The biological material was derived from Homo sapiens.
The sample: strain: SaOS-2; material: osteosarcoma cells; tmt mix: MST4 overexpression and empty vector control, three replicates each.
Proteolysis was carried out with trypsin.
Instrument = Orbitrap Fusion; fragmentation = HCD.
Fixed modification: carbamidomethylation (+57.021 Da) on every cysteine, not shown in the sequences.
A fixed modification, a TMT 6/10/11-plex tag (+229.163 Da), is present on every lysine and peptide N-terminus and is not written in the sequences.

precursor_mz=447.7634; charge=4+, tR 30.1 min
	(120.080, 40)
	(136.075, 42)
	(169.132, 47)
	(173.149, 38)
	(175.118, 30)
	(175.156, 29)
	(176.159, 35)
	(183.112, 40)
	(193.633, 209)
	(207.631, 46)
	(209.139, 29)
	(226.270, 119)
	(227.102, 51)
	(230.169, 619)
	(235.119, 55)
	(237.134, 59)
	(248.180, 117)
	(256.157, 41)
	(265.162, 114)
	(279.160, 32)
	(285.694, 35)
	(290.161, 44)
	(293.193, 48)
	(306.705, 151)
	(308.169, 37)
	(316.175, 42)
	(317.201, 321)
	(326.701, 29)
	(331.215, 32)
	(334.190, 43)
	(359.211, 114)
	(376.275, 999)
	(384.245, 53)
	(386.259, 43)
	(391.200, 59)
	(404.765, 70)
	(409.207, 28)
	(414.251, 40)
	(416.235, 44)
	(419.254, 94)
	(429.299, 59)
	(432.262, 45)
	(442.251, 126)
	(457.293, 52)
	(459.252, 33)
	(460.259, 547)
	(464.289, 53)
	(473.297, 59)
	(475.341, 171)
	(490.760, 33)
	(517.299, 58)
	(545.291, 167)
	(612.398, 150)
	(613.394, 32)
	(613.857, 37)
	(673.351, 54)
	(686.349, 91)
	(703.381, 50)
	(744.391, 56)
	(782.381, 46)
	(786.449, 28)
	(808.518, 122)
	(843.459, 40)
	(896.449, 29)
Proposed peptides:
1. SPMQAVHPVHVK (prob. 0.99)
PTMs: only the fixed ones; Calculated monoisotopic mass: 1787.0282 Da; Precursor mass error: -2.1 ppm; Explained intensity: 54%; Bonds covered: 10 of 11; Order not fixed by the main ion series: P8-V9
Matched peaks: 209.14 [internal VH-CO], 230.17 [tag ion], 235.12 [internal HP], 237.13 [internal VH], 306.71 [y3++], 308.17 [internal AVH], 317.20 [b1+], 376.28 [y1+], 386.26 [a2+], 404.77 [y5++], 414.25 [b2+], 473.30 [y6++], 475.34 [y2+], 490.76 [b7++], 517.30 [a3+], 545.29 [b3+], 612.40 [y3+], 613.86 [y9-NH3++], 673.35 [b4+], 744.39 [b5+], 808.52 [y5+], 843.46 [b6+]